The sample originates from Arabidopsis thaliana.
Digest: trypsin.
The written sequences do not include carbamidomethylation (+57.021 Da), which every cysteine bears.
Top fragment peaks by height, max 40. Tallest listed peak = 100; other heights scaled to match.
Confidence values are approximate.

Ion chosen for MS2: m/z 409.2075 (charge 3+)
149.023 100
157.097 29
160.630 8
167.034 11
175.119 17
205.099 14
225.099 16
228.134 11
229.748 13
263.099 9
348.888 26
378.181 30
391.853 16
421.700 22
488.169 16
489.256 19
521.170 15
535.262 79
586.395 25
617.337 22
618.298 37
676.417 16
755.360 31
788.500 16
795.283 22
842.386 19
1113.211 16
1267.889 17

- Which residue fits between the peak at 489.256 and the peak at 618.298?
  Gap 129.042: glutamate (E), residue mass 129.043.

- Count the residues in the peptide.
  The peptide has 11 residues.

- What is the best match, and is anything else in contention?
  GVGGLSHEQWR (0.99)

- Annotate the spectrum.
  y1 (175.12), y3 (489.26), y4 (618.30), y5 (755.36), y5++ (378.18), y6 (842.39), y6++ (421.70), y9++ (535.26), b2 (157.10), int. SH (225.10), int. GGL (228.13)